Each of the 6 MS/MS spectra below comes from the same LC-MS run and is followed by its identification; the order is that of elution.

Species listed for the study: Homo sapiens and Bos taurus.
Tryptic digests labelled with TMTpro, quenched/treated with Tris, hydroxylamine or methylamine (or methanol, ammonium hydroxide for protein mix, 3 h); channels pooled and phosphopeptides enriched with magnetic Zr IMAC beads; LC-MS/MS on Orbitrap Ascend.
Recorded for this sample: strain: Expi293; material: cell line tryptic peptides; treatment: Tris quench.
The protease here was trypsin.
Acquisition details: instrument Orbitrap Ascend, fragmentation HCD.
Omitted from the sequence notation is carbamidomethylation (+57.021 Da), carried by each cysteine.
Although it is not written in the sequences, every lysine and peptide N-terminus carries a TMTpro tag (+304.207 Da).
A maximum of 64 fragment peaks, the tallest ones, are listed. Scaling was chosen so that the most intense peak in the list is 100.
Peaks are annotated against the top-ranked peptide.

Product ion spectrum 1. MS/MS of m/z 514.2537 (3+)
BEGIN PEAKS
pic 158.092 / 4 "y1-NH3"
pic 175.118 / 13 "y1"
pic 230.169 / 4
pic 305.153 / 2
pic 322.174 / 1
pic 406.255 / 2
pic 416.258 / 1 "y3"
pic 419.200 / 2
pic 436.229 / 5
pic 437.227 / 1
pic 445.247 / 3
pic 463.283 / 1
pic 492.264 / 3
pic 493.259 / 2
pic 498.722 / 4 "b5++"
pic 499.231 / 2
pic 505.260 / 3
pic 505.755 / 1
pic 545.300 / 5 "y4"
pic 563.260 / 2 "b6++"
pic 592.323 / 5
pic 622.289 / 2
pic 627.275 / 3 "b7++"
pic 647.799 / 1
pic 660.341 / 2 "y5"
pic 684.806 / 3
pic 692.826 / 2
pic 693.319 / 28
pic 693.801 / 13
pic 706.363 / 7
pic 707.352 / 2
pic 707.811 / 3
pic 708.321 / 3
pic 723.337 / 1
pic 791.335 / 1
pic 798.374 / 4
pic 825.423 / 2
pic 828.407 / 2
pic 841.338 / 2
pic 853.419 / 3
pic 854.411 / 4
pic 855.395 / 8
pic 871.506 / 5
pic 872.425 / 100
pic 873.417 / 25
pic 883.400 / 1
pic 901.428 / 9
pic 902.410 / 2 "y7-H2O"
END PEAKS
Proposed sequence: CREMDEQIR
Confidence: very likely
Mass error: -4.3 ppm | Intensity explained: 12% | Neutral mass: 1539.739 Da

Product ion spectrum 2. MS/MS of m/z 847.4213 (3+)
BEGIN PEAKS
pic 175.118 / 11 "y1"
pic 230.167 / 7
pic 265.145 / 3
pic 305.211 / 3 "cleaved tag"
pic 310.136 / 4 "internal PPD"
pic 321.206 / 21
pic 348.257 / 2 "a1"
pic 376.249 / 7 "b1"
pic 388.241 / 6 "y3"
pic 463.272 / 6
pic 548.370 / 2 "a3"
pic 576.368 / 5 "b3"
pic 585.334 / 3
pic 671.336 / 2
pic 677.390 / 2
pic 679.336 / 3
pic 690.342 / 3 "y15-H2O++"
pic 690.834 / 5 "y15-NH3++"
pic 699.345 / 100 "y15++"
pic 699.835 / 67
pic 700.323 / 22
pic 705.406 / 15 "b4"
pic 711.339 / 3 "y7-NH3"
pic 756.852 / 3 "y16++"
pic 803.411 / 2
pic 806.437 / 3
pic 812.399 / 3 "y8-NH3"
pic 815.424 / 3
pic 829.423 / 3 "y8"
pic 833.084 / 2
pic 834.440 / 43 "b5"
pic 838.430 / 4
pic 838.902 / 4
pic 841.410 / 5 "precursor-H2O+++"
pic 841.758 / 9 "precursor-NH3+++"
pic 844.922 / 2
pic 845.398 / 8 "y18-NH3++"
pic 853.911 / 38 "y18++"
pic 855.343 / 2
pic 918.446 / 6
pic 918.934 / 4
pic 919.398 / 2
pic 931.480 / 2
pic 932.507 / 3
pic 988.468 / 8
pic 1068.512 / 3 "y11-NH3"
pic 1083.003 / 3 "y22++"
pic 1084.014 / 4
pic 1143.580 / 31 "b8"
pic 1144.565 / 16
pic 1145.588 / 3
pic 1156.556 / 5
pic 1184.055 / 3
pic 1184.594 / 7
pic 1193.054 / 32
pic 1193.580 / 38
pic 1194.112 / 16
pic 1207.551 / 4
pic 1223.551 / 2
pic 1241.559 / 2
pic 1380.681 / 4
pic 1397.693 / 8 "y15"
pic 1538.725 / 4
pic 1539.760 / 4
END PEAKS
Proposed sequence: ASLEEPPDGPSAGQATGPGEGRR
Confidence: very likely
Mass error: -6.6 ppm | Intensity explained: 50% | Protein's organism: Homo sapiens | Neutral mass: 2539.242 Da

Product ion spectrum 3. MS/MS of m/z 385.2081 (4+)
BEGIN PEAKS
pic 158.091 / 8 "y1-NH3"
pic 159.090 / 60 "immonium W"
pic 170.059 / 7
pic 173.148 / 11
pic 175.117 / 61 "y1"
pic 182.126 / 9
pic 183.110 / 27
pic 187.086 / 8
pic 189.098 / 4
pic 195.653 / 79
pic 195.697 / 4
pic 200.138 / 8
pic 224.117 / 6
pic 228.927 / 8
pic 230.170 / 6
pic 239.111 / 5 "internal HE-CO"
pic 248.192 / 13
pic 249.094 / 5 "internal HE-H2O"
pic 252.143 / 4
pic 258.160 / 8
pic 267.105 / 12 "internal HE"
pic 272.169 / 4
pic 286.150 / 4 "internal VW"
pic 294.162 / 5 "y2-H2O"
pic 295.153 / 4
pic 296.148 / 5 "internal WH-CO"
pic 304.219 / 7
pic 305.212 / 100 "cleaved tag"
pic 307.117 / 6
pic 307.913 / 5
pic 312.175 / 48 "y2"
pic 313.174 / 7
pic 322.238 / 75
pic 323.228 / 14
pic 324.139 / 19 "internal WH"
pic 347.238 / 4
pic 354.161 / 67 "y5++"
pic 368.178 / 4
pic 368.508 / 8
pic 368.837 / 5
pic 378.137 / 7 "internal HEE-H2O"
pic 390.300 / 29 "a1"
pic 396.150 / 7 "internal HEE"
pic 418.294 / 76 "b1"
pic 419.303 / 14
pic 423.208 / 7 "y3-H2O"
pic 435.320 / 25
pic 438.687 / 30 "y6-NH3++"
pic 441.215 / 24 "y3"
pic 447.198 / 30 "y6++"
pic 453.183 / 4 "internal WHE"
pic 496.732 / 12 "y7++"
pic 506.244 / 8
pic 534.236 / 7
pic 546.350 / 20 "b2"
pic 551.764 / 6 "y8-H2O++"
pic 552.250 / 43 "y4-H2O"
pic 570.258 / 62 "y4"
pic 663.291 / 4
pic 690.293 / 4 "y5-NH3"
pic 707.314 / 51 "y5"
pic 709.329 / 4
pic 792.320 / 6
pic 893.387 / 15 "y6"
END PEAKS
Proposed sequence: IQVWHEEHR
Confidence: near certain
Mass error: -5.8 ppm | Intensity explained: 67% | Neutral mass: 1536.803 Da

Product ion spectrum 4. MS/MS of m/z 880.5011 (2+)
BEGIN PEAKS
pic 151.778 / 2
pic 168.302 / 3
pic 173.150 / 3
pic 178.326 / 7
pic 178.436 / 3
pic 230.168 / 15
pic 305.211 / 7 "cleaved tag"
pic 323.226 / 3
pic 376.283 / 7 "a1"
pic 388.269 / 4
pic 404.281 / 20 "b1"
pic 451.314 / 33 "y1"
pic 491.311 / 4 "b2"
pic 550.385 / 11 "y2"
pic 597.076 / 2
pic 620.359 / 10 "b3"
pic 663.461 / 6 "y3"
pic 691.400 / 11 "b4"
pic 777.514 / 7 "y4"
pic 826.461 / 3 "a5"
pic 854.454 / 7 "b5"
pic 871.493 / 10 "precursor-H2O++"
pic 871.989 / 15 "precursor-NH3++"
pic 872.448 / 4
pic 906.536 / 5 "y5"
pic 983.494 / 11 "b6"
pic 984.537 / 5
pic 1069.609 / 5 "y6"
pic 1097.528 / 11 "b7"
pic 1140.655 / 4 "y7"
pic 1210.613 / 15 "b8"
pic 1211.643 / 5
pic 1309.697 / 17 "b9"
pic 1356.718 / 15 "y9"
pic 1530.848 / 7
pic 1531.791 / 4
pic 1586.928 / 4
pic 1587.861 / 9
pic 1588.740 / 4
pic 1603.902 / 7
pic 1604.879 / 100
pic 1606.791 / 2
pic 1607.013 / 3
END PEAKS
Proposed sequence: VSEAYENLVK
Confidence: near certain
Mass error: -7.8 ppm | Intensity explained: 55% | Neutral mass: 1758.988 Da

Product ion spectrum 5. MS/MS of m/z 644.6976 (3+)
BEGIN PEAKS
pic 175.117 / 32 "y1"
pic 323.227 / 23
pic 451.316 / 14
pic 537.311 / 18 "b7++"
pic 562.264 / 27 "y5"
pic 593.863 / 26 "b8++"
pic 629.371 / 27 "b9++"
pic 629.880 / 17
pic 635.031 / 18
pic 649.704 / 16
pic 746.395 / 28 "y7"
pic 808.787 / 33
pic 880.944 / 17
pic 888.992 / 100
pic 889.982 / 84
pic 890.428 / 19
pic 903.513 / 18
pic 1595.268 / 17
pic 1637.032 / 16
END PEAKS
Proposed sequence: RLELGEALALGSGWR
Confidence: very likely
Mass error: -10.5 ppm | Intensity explained: 28% | Protein's organism: Homo sapiens | Neutral mass: 1931.071 Da

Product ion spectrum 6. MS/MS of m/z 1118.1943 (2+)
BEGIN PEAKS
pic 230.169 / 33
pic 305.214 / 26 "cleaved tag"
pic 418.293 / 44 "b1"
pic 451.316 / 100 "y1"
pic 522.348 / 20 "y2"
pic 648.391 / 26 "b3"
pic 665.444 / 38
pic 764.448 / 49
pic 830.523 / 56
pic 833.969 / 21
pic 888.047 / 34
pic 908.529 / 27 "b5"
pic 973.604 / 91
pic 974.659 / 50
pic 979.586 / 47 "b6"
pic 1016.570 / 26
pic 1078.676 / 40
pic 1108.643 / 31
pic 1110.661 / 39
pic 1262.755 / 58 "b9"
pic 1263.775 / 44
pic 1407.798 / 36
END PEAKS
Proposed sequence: ITELFAVALPQLLAK
Confidence: near certain
Mass error: -7.1 ppm | Intensity explained: 37% | Neutral mass: 2234.374 Da